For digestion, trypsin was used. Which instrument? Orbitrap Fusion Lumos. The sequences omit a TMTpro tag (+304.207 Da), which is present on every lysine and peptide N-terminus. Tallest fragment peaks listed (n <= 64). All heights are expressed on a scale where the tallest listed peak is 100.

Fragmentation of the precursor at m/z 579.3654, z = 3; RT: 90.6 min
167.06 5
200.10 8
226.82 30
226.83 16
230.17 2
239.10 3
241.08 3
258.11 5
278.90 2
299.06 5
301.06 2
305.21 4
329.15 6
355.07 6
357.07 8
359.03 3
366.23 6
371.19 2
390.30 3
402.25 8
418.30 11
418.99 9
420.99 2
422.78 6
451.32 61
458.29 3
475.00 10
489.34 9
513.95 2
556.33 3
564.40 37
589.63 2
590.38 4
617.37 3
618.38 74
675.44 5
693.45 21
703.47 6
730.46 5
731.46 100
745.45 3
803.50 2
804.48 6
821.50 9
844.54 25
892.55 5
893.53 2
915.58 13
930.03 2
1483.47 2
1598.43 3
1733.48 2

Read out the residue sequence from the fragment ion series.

The neutral mass is 1735.074 Da for the 3+ precursor at m/z 579.3654.

From a start of water plus a proton (19.018), the y ions read from the C-terminal end:
y1 451.32: +432.30 = K(+304.21)
y2 564.40: +113.08 = L/I
y3 693.45: +129.05 = E
y4 821.50: +128.05 = Q
y5 892.55: +71.05 = A
From the last y ion to the whole peptide (MH+): 843.53 = a gap, left open

b ladder from the N-terminus, baseline proton = 1.007:
b1 418.30: +417.29 = L/I with the terminal +304.21
b2 489.34: +71.04 = A
b3 618.38: +129.04 = E
b4 731.46: +113.08 = L/I
b5 844.54: +113.08 = L/I
b6 915.58: +71.04 = A

The peptide LAELLAQELK is the match, with a theoretical mass of 1735.074 Da. The masses do not tell L from I, so that choice is not read from the ladders.

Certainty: firm
Annotation: 200.10 [int AQ]; 258.11 [int QE]; 305.21 [cleaved tag]; 329.15 [int AQE]; 371.19 [int QEL]; 390.30 [a1]; 402.25 [y4-H2O^2]; 418.30 [b1]; 451.32 [y1]; 489.34 [b2]; 564.40 [y2]; 590.38 [a3]; 618.38 [b3]; 675.44 [y3-H2O]; 693.45 [y3]; 703.47 [a4]; 731.46 [b4]; 803.50 [y4-H2O]; 804.48 [y4-NH3]; 821.50 [y4]; 844.54 [b5]; 892.55 [y5]; 915.58 [b6]